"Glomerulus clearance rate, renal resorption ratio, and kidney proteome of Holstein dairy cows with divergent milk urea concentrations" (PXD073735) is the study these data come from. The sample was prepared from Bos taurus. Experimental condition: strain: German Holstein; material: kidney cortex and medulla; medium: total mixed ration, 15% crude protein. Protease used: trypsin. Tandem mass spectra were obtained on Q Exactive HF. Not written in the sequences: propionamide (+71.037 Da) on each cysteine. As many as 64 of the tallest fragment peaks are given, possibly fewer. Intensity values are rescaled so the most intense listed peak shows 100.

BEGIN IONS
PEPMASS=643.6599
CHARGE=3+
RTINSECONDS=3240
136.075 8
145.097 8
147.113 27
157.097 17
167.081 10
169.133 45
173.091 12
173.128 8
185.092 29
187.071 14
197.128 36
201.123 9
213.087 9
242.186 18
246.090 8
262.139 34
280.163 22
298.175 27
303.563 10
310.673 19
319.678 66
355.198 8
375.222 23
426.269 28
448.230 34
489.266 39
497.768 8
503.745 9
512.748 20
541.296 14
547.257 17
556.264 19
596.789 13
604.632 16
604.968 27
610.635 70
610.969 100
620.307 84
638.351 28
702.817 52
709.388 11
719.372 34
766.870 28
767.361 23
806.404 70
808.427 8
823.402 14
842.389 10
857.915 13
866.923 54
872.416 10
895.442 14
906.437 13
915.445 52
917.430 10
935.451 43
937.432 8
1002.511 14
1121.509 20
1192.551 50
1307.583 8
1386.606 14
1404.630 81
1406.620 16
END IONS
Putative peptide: VPSIKPN(deam)AGEESVMNLDK
Conf.: confident, 98%
Calculated mass: 1927.9561 Da
Precursor mass error: +0.9 ppm
Assignments: y1 at 147.113; PS-28 internal at 157.097; PS-18 internal at 167.081; a2 at 169.133; SI-28 internal at 173.128; PS internal at 185.092; N(deam)A internal at 187.071; b2 at 197.128; SI internal at 201.123; PN(deam) internal at 213.087; IK internal at 242.186; MN internal at 246.090; y2 at 262.139; PSI-18 internal at 280.163; PSI internal at 298.175; y3 at 375.222; PSIK internal at 426.269; y4 at 489.266; b10^2+ at 497.768; y17^3+ at 610.635; y17^3+ M+1 at 610.969; y5 at 620.307; PSIKPN(deam) internal at 638.351; y13^2+ at 702.817; y6 at 719.372; y14^2+ at 766.870; y7 at 806.404; y15^2+ at 823.402; y16-18^2+ at 857.915; y16^2+ at 866.923; y17-18^2+ at 906.437; y17^2+ at 915.445; y8-18 at 917.430; y8 at 935.451; y10 at 1121.509; y11 at 1192.551; y12 at 1307.583; y13-18 at 1386.606; y13 at 1404.630